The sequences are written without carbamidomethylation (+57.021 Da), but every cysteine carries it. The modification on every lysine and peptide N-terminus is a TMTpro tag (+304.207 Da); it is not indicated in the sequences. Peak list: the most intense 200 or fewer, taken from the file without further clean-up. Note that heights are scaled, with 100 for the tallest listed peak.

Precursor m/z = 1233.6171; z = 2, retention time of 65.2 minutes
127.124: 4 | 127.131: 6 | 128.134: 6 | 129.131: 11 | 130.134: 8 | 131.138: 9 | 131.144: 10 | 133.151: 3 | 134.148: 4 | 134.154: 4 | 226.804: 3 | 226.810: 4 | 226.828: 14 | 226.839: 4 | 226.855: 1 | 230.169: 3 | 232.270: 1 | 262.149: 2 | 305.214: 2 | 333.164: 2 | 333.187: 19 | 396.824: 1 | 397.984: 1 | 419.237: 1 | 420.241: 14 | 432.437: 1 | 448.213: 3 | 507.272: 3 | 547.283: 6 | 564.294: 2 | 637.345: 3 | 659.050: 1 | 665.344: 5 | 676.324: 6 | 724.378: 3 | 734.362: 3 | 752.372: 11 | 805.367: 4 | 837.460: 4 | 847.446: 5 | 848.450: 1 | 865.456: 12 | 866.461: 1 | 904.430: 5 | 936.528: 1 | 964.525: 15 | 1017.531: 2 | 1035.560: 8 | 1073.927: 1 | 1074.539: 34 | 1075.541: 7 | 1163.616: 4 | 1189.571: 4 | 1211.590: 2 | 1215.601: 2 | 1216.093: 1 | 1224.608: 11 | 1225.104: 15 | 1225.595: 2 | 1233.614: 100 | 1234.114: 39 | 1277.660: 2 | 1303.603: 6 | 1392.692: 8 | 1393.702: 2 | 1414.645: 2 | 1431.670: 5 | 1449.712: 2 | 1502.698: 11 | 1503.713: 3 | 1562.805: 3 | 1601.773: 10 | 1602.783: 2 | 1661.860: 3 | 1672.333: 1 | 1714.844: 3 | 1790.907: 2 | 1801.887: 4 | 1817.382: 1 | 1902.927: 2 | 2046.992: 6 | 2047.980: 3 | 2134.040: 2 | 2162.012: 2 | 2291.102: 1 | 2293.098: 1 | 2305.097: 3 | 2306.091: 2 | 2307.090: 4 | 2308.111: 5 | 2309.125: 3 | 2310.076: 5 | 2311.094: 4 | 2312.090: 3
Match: DSGTSIVAQNDGIVEEVDASR, very strong, 99%
Mods: only the fixed ones
Chemical formula: C95[13C]7H169N27[15N]2O41
Backbone bonds with an ion: 19 of 20
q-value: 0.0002
Organism: Bdellovibrio bacteriovorus
Observed mass: 2465.220 Da
Ions assigned:
  127.124 reporter
  127.131 reporter
  128.134 reporter
  129.131 reporter
  130.134 reporter
  131.138 reporter
  131.144 reporter
  133.151 reporter
  134.148 reporter
  134.154 reporter
  262.149 y2
  305.214 whole tag
  333.187 y3
  420.241 b1
  448.213 y4
  507.272 b2
  547.283 y5
  564.294 b3
  637.345 a4
  665.344 b4
  676.324 y6
  724.378 a5
  734.362 b5-H2O
  752.372 b5
  805.367 y7
  837.460 a6
  847.446 b6-H2O
  848.450 b6-H2O isotope
  865.456 b6
  866.461 b6 isotope
  904.430 y8
  936.528 a7
  964.525 b7
  1035.560 b8
  1074.539 y10
  1075.541 y10 isotope
  1163.616 b9
  1189.571 y11
  1224.608 precursor-H2O++
  1225.104 precursor-H2O++ isotope
  1225.595 precursor-H2O++ 2nd isotope
  1233.614 precursor++
  1234.114 precursor++ isotope
  1277.660 b10
  1303.603 y12
  1392.692 b11
  1393.702 b11 isotope
  1414.645 y13-NH3
  1431.670 y13
  1449.712 b12
  1502.698 y14
  1503.713 y14 isotope
  1562.805 b13
  1601.773 y15
  1602.783 y15 isotope
  1661.860 b14
  1714.844 y16
  1790.907 b15
  1801.887 y17
  1902.927 y18
  2046.992 y20
  2047.980 y20 isotope
  2134.040 b18

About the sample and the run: Sample source (organism): Bdellovibrio bacteriovorus HD100. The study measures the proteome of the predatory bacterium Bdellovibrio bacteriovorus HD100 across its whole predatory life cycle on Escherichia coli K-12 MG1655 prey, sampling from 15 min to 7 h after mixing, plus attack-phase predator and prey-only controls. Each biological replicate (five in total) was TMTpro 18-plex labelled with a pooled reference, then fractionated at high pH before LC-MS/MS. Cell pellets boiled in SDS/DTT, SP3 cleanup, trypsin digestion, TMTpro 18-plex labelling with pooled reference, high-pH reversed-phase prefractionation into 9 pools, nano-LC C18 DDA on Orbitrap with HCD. Conditions of this sample: strain: HD100 and K-12 MG1655; material: cell pellet; genotype: wild type; medium: Ca/HEPES buffer. The digesting enzyme was trypsin. What were the spectra measured on? Orbitrap Fusion Lumos.